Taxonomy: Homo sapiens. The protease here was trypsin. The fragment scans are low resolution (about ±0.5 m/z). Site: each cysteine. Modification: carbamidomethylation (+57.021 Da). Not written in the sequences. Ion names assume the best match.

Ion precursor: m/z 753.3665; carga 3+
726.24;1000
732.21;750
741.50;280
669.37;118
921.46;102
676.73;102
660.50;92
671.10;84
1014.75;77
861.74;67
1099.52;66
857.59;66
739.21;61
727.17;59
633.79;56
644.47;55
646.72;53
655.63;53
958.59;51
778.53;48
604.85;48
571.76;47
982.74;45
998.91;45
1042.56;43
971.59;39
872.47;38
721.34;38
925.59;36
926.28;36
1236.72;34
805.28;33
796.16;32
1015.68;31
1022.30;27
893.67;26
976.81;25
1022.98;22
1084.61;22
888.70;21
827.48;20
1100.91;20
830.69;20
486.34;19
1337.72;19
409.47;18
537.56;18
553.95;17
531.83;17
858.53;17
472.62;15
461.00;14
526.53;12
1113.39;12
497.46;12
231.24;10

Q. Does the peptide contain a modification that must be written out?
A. Yep: methylation on E13 and oxidation on M17.

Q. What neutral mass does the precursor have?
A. 2257.078 Da; that is (m/z − 1.00728) times 3.

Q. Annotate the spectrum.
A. 778.53 y6, 921.46 y7, 644.47 y11^2, 893.67 y15^2, 633.79 y16^3, 1014.75 y17^2, 676.73 y17^3, 872.47 b7, 971.59 b8, 1099.52 b10, 1236.72 b11, 1337.72 b12, 669.37 b12^2, 861.74 b15^2, 925.59 b16^2, 998.91 b17^2, 827.48 y14-18^2, 726.24 b6-17, 732.21 b13-18^2, 660.50 b12-18^2 or b17-18^3, 671.10 y17-18^3 or y17-17^3, 727.17 b6-17 iso1

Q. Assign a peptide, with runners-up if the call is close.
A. TEELNREVAGHTE[Methyl]QLQM[Oxidation]SR (90%)

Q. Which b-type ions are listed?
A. b7, b8, b10, b11, b12, b15, b16 and b17.

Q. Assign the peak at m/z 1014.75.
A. At m/z 1014.75 the ion is y17^2, which denotes the last 17 residues (ELNREVAGHTEQLQMSR), charge 2+.

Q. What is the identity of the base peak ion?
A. The identity of the m/z 726.24 peak is b6-17: the first 6 residues (TEELNR), charge 1+ after loss of ammonia.